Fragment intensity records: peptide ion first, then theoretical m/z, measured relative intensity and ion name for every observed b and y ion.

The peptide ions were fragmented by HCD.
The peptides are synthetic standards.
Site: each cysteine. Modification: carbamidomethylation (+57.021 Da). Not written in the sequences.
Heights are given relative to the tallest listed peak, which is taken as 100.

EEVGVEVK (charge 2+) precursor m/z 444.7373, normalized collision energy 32
531.3137: I = 100 <y5+>;
630.3821: I = 37 <y6+>;
246.1812: I = 30 <y2+>;
147.1128: I = 20 <y1+>;
375.2238: I = 17 <y3+>;
259.0925: I = 14 <b2+>;
474.2922: I = 11 <y4+>;
315.6947: I = 7 <y6++>;
759.4247: I = 2 <y7+>

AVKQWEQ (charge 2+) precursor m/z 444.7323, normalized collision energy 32
147.0764: I = 100 <y1+>;
718.3519: I = 82 <y5+>;
171.1128: I = 24 <b2+>;
427.2664: I = 19 <b4+>;
462.1983: I = 10 <y3+>;
613.3456: I = 10 <b5+>;
742.3882: I = 10 <b6+>;
276.1190: I = 7 <y2+>;
299.2078: I = 5 <b3+>;
817.4203: I = 5 <y6+>;
590.2569: I = 4 <y4+>

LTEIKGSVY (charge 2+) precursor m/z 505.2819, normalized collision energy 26
795.4247: I = 100 <y7+>;
182.0812: I = 66 <y1+>;
896.4724: I = 51 <y8+>;
215.1390: I = 46 <b2+>;
828.4825: I = 32 <b8+>;
666.3821: I = 27 <y6+>;
553.2980: I = 17 <y5+>;
729.4141: I = 10 <b7+>;
448.7398: I = 9 <y8++>;
344.1816: I = 8 <b3+>;
281.1496: I = 4 <y2+>;
457.2657: I = 4 <b4+>;
414.7449: I = 2 <b8++>;
425.2031: I = 2 <y4+>;
642.3821: I = 2 <b6+>;
585.3607: I = 1 <b5+>

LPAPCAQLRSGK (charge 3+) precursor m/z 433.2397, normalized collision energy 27
508.7689: I = 100 <y9++>;
544.2875: I = 31 <y10++>;
592.8138: I = 27 <y11++>;
211.1441: I = 6 <b2+>;
460.2426: I = 5 <y8++>;
759.4471: I = 4 <y7+>;
919.4778: I = 3 <y8+>;
1016.5306: I = 3 <y9+>;
282.1812: I = 2 <b3+>;
447.2674: I = 2 <y4+>;
560.3515: I = 2 <y5+>;
688.4100: I = 2 <y6+>

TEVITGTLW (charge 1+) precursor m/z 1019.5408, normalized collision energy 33
330.1660: I = 100 <b3+>;
231.0975: I = 81 <b2+>;
443.2500: I = 23 <b4+>;
318.1812: I = 15 <y2+>;
205.0972: I = 10 <y1+>;
544.2977: I = 10 <b5+>;
702.3668: I = 6 <b7+>;
601.3192: I = 5 <b6+>;
577.2980: I = 3 <y5+>;
419.2289: I = 1 <y3+>

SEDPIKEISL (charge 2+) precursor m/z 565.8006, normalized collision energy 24
912.4673: I = 100 <b8+>;
219.1339: I = 90 <y2+>;
799.4924: I = 72 <y7+>;
914.5193: I = 68 <y8+>;
332.1089: I = 62 <b3+>;
217.0819: I = 59 <b2+>;
999.4993: I = 45 <b9+>;
132.1019: I = 32 <y1+>;
457.7633: I = 24 <y8++>;
400.2498: I = 23 <y7++>;
500.2533: I = 23 <b9++>;
589.3555: I = 11 <y5+>;
542.2457: I = 8 <b5+>;
456.7373: I = 6 <b8++>;
429.1616: I = 5 <b4+>;
702.4396: I = 5 <y6+>;
332.2180: I = 3 <y3+>;
400.1953: I = 3 <b7++>;
670.3406: I = 3 <b6+>;
461.2606: I = 2 <y4+>;
522.2846: I = 1 <y9++>

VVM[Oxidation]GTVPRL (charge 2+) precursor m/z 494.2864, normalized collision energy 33
642.3933: I = 100 <y6+>;
789.4287: I = 59 <y7+>;
385.2558: I = 39 <y3+>;
199.1441: I = 32 <b2+>;
484.3242: I = 18 <y4+>;
585.3719: I = 16 <y5+>;
395.2180: I = 14 <y7++>;
346.1795: I = 9 <b3+>;
444.7522: I = 9 <y8++>;
132.1019: I = 6 <y1+>;
888.4971: I = 5 <y8+>;
288.2030: I = 2 <y2+>;
504.2487: I = 1 <b5+>

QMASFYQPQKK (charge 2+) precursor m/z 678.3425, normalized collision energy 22
500.3191: I = 100 <y4+>;
1096.5786: I = 92 <y9+>;
1025.5415: I = 56 <y8+>;
791.4410: I = 48 <y6+>;
260.1064: I = 39 <b2+>;
938.5094: I = 39 <y7+>;
147.1128: I = 37 <y1+>;
628.3777: I = 29 <y5+>;
548.7929: I = 28 <y9++>;
614.3132: I = 27 <y10++>;
331.1435: I = 21 <b3+>;
275.2078: I = 16 <y2+>;
418.1755: I = 14 <b4+>

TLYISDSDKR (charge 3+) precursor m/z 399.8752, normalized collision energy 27
707.3318: I = 100 <y6+>;
492.2433: I = 30 <y8++>;
303.2139: I = 29 <y2+>;
410.7116: I = 20 <y7++>;
354.1696: I = 18 <y6++>;
215.1390: I = 15 <b2+>;
820.4159: I = 12 <y7+>;
505.2729: I = 11 <y4+>;
620.2998: I = 10 <y5+>;
175.1190: I = 6 <y1+>;
253.1401: I = 3 <y4++>;
548.7853: I = 3 <y9++>;
310.6536: I = 2 <y5++>;
378.2024: I = 1 <b3+>;
418.2408: I = 1 <y3+>

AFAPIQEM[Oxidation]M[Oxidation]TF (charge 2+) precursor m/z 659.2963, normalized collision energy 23
219.1128: I = 100 <b2+>;
1028.4427: I = 96 <y8+>;
290.1499: I = 78 <b3+>;
818.3059: I = 44 <y6+>;
500.2867: I = 34 <b5+>;
166.0863: I = 33 <y1+>;
267.1339: I = 29 <y2+>;
561.2047: I = 24 <y4+>;
628.3453: I = 23 <b6+>;
690.2473: I = 19 <y5+>;
1051.4587: I = 19 <b9+>;
387.2027: I = 15 <b4+>;
757.3879: I = 14 <b7+>;
1152.5063: I = 13 <b10+>;
414.1693: I = 12 <y3+>;
1099.4799: I = 12 <y9+>;
904.4233: I = 10 <b8+>;
931.3900: I = 3 <y7+>

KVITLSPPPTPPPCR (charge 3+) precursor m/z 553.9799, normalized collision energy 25
313.6576: I = 100 <y5++>;
626.3079: I = 99 <y5+>;
642.4185: I = 60 <b6+>;
509.7606: I = 55 <y9++>;
824.4083: I = 45 <y7+>;
529.2551: I = 32 <y4+>;
1034.6245: I = 32 <b10+>;
461.2342: I = 23 <y8++>;
418.7657: I = 22 <b8++>;
739.4713: I = 18 <b7+>;
553.2766: I = 16 <y10++>;
727.3556: I = 15 <y6+>;
370.2393: I = 14 <b7++>;
555.3865: I = 14 <b5+>;
341.2547: I = 11 <b3+>;
921.4611: I = 11 <y8+>;
265.1312: I = 8 <y4++>;
228.1707: I = 7 <b2+>;
517.8159: I = 7 <b10++>;
836.5240: I = 6 <b8+>;
467.2920: I = 5 <b9++>;
432.2024: I = 3 <y3+>;
321.7129: I = 2 <b6++>;
412.7078: I = 2 <y7++>;
442.3024: I = 2 <b4+>

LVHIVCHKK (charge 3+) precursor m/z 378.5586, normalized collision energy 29
461.2580: I = 100 <y7++>;
671.3657: I = 69 <y5+>;
784.4498: I = 52 <y6+>;
350.2187: I = 48 <b3+>;
572.2973: I = 28 <y4+>;
412.2667: I = 23 <y3+>;
275.2078: I = 22 <y2+>;
510.7922: I = 19 <y8++>;
147.1128: I = 18 <y1+>;
392.7285: I = 17 <y6++>;
213.1598: I = 14 <b2+>;
336.1865: I = 9 <y5++>;
463.3027: I = 5 <b4+>;
286.6523: I = 3 <y4++>;
206.6370: I = 2 <y3++>;
562.3712: I = 2 <b5+>

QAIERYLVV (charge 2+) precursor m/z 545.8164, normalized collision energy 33
891.5298: I = 100 <y7+>;
778.4457: I = 44 <y6+>;
874.4781: I = 39 <b7+>;
118.0863: I = 33 <y1+>;
217.1547: I = 33 <y2+>;
962.5670: I = 32 <y8+>;
200.1030: I = 19 <b2+>;
649.4032: I = 18 <y5+>;
487.2769: I = 17 <b8++>;
761.3940: I = 15 <b6+>;
973.5466: I = 13 <b8+>;
313.1870: I = 8 <b3+>;
381.2007: I = 8 <b6++>;
598.3307: I = 6 <b5+>;
437.7427: I = 4 <b7++>;
299.6690: I = 2 <b5++>